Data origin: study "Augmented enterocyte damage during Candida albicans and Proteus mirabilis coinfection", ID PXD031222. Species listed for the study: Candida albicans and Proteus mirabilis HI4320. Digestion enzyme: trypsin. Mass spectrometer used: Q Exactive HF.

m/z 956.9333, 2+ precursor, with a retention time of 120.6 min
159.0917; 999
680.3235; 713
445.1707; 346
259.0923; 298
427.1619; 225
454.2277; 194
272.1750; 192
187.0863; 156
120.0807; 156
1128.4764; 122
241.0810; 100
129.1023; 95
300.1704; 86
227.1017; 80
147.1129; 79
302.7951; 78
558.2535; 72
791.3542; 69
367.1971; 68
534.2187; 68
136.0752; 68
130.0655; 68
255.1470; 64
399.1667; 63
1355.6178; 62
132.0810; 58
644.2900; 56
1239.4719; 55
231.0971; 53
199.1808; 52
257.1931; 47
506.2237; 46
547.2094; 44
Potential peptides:
- EEWIVQGDFEPESGYK (prob. 99%)
Mods: none | Molecular formula: C87H121N19O30 | Matched intensity: 84% | Backbone bonds with an ion: 8 of 15 | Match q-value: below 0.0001 | Neutral mass: 1911.852 Da | Order not fixed by the main ion series: V5-Q6, G7-E10, P11-E12, G14-Y15
Fragment ions: 120.08 (imm. F), 129.10 (y1-H2O), 136.08 (imm. Y), 147.11 (y1), 159.09 (imm. W), 227.10 (int EP), 231.10 (a2), 241.08 (b2-H2O), 259.09 (b2), 272.18 (int WI-CO), 300.17 (int WI), 367.20 (y3), 427.16 (b3-H2O), 445.17 (b3), 454.23 (y4), 534.22 (int PESGY), 558.25 (b4), 680.32 (y6), 791.35 (y7-H2O), 1128.48 (y10), 1355.62 (y12)